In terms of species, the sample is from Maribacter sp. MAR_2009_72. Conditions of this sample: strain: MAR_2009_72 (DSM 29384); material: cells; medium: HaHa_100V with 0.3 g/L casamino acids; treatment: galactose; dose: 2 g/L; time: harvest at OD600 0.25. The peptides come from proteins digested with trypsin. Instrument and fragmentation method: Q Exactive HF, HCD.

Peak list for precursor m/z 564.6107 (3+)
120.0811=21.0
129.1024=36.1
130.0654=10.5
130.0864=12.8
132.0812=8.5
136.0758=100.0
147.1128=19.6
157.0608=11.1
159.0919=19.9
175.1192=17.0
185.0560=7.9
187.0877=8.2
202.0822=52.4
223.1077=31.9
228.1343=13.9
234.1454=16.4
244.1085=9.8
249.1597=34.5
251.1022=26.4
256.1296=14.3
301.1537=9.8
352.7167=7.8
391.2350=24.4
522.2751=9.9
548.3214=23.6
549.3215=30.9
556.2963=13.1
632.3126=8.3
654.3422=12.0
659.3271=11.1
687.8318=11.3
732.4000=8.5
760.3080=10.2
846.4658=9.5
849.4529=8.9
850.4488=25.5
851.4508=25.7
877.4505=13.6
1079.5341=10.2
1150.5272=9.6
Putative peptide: SNVQIDYNVHMPFK [99%]
PTMs: none
Calculated mass: 1690.8137 Da
Share of listed intensity explained: 44%
Bonds covered: 8 of 13
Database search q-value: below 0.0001
Measured neutral mass: 1690.810 Da
Order not fixed by the main ion series: S1-N2, D6-V9, P12-F13
Assigned peaks:
immonium Y	136.0758
b2	202.0822
y1-H2O	129.1024
y3	391.2350
immonium F	120.0811
y1	147.1128
y1-NH3	130.0864
y11-NH3 2+	687.8318
y5	659.3271
y4	522.2751
b3	301.1537
y9	1150.5272
y10 2+	632.3126
b2-NH3	185.0560